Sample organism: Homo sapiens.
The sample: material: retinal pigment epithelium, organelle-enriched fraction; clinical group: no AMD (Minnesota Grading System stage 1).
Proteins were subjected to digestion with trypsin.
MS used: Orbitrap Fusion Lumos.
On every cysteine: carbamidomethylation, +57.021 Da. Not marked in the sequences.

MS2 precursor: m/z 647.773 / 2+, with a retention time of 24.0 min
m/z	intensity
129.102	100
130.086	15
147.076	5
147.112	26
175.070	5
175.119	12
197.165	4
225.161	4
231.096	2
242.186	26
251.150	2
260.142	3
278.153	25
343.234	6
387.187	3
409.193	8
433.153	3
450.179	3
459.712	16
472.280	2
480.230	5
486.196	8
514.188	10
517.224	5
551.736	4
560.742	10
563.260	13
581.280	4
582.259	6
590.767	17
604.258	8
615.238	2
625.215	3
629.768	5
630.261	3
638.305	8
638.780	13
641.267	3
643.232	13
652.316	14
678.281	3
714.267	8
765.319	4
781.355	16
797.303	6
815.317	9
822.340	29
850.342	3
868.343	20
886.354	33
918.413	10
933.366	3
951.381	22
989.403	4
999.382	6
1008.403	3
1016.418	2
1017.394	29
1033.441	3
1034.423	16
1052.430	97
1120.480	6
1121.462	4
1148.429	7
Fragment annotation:
mz,ion
147.112,y1
278.153,y2
409.193,y3
480.230,y4
581.280,y5
652.316,y6
781.355,y7
918.413,y8
459.712,y8^2
1033.441,y9
517.224,y9^2
1120.480,y10
560.742,y10^2
604.258,y11^2
175.070,b2
514.188,b5
643.232,b6
714.267,b7
815.317,b8
886.354,b9
1017.394,b10
1148.429,b11
129.102,y1-H2O
130.086,y1-NH3
260.142,y2-H2O
1016.418,y9-NH3
551.736,y10-H2O^2
625.215,b6-H2O
797.303,b8-H2O
868.343,b9-H2O
999.382,b10-H2O
147.076,a2
486.196,a5
615.238,a6
989.403,a10
Candidate peptides:
#1 SSSDHEATAMMK (0.99)
PTMs: none; Chemical formula: C50H83N15O21S2; Theoretical neutral mass: 1293.5329 Da; Explained intensity: 59%; Cleavages seen: 11 of 11; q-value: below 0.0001; Source protein: Outer mitochondrial transmembrane helix translocase (ATAD1, Q8NBU5); Organism: Homo sapiens; Precursor neutral mass: 1293.531 Da; Order not shown by the fragments: none
Apparently also in the isolation window: LKTEGSDLCDR, 2+, precursor 647.31. Ions: y1 175.119, b2 242.186, b3 343.234, y3 450.179, y4 563.260, y6 765.319, y7 822.340, y8 951.381, y9 1052.430